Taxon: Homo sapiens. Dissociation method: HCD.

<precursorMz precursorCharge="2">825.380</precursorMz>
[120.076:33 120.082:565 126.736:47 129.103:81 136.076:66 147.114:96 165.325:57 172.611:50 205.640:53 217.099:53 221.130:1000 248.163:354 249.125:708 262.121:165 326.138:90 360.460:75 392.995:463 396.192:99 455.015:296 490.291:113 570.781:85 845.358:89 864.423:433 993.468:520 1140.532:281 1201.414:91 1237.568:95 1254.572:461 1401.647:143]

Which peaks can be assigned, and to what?
y1 at 147.114, y2 at 248.163, y4 at 490.291, y7 at 864.423, y8 at 993.468, y9 at 1140.532, y10 at 1254.572, y11 at 1401.647, b2 at 249.125, b3 at 396.192, y1-H2O at 129.103, a2 at 221.130, int(FN) at 262.121, Imm-F at 120.082

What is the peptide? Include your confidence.
TFFNFEDMQEITK
Certainty: 90%
Close rivals: -

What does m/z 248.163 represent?
m/z 248.163, ion y2, the last 2 residues (TK), charge 1+.